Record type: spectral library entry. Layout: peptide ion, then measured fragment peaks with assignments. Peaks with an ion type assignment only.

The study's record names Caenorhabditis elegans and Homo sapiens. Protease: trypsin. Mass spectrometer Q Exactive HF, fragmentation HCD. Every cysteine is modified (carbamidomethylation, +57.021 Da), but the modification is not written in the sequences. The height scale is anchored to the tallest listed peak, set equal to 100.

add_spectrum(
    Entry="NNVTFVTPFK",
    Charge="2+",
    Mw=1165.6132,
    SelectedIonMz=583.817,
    mz_values=[84.081, 87.056, 120.081, 129.102, 130.087, 147.113, 201.099, 212.067, 229.094, 294.181, 311.137, 328.161, 330.180, 348.195, 391.234, 412.188, 492.283, 591.353, 738.421, 839.468, 938.537],
    intensity_values=[32, 24, 65, 47, 27, 59, 14, 40, 98, 24, 13, 22, 6, 14, 100, 7, 30, 9, 20, 30, 9],
    assignment=["K-NH3 immonium", "a1+", "F immonium", "y1-H2O+", "y1-NH3+", "y1+", "a2+", "b2-NH3+", "b2+", "y2+", "b3-NH3+", "b3+", "int VTF-H2O", "int VTF", "y3+", "b4-NH3+", "y4+", "y5+", "y6+", "y7+", "y8+"]
)
Estimated confidence: high, 99%

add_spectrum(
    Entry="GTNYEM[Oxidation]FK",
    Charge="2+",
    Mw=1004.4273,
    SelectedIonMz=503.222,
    mz_values=[74.061, 84.045, 84.081, 87.056, 102.055, 120.081, 129.103, 130.086, 131.082, 136.076, 141.066, 147.113, 159.077, 255.108, 294.182, 377.221, 441.217, 570.258, 669.330, 733.322, 783.370, 847.370],
    intensity_values=[49, 28, 63, 55, 52, 63, 77, 49, 72, 91, 38, 100, 54, 14, 21, 18, 39, 20, 13, 21, 23, 22],
    assignment=["T immonium", "E-H2O immonium", "K-NH3 immonium", "N immonium", "E immonium", "F immonium", "y1-H2O+", "y1-NH3+", "a2+", "Y immonium", "b2-H2O+", "y1+", "b2+", "b3-H2O+", "y2+", "y3-CH4SO+", "y3+", "y4+", "y5-CH4SO+", "y5+", "y6-CH4SO+", "y6+"]
)
Estimated confidence: high, 99%

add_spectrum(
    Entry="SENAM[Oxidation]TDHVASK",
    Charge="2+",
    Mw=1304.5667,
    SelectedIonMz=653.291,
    mz_values=[102.055, 110.072, 129.102, 130.087, 147.113, 189.087, 199.071, 216.136, 217.082, 234.145, 258.145, 305.181, 331.124, 402.160, 404.251, 452.715, 488.232, 536.248, 541.310, 621.292, 656.338, 757.388, 904.422, 911.463, 975.466, 1025.505],
    intensity_values=[21, 30, 81, 35, 82, 85, 9, 14, 100, 58, 8, 56, 34, 21, 18, 8, 17, 13, 21, 16, 12, 32, 19, 17, 14, 10],
    assignment=["E immonium", "H immonium", "y1-H2O+", "y1-NH3+", "y1+", "a2+", "b2-H2O+", "y2-H2O+", "b2+", "y2+", "int VAS", "y3+", "b3+", "b4+", "y4+", "y8++", "y9++", "y10-H2O++", "y5+", "precursor-CH4SO++", "y6+", "y7+", "y8+", "y9-CH4SO+", "y9+", "y10-CH4SO+"]
)
Estimated confidence: high, 99%

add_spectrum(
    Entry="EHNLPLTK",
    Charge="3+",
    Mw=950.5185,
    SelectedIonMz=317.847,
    mz_values=[70.066, 74.061, 84.045, 84.081, 86.097, 87.056, 101.108, 102.056, 110.072, 116.071, 129.102, 130.087, 147.113, 183.149, 187.144, 197.129, 211.145, 215.139, 229.653, 230.150, 248.161, 249.098, 267.109, 312.191, 361.244, 363.141, 381.152, 458.298, 476.231, 494.236],
    intensity_values=[47, 7, 10, 28, 100, 6, 4, 3, 8, 3, 37, 25, 47, 9, 5, 3, 7, 5, 8, 8, 22, 13, 26, 3, 10, 20, 26, 5, 3, 4],
    assignment=["P immonium", "y1++", "E-H2O immonium", "K-NH3 immonium", "L/I immonium", "N immonium", "K immonium", "a1+", "H immonium", "y2-NH3++", "y1-H2O+", "y1-NH3+", "y1+", "int LP-CO", "int LT-CO", "int LT-H2O", "int LP", "int LT", "y4++", "y2-H2O+", "y2+", "b2-H2O+", "b2+", "int PLT", "y3+", "b3-H2O+", "b3+", "y4+", "b4-H2O+", "b4+"]
)
Estimated confidence: high, 99%

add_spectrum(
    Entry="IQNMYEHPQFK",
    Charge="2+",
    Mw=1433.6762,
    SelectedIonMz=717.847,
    mz_values=[101.071, 102.056, 110.072, 120.081, 129.103, 130.087, 136.076, 147.113, 225.123, 242.150, 294.180, 356.189, 519.293, 652.794, 656.351, 948.462, 1079.505, 1193.549],
    intensity_values=[34, 20, 53, 46, 81, 32, 39, 96, 45, 73, 25, 31, 100, 17, 21, 23, 17, 40],
    assignment=["Q immonium", "E immonium", "H immonium", "F immonium", "y1-H2O+", "y1-NH3+", "Y immonium", "y1+", "b2-NH3+", "b2+", "y2+", "b3+", "y4+", "y10-NH3++", "y5+", "y7+", "y8+", "y9+"]
)
Estimated confidence: high, 99%

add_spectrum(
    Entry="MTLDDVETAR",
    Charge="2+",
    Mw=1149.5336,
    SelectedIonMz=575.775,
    mz_values=[84.045, 86.097, 88.040, 102.055, 104.053, 158.092, 175.119, 205.100, 215.084, 233.096, 328.168, 330.175, 344.147, 347.204, 476.245, 690.340, 805.368, 918.452, 1019.497],
    intensity_values=[10, 100, 8, 12, 28, 5, 29, 26, 16, 17, 3, 5, 4, 9, 10, 17, 31, 27, 11],
    assignment=["E-H2O immonium", "L/I immonium", "D immonium", "E immonium", "M immonium", "y1-NH3+", "y1+", "a2+", "b2-H2O+", "b2+", "b3-H2O+", "y3-NH3+", "int LDD", "y3+", "y4+", "y6+", "y7+", "y8+", "y9+"]
)
Estimated confidence: high, 99%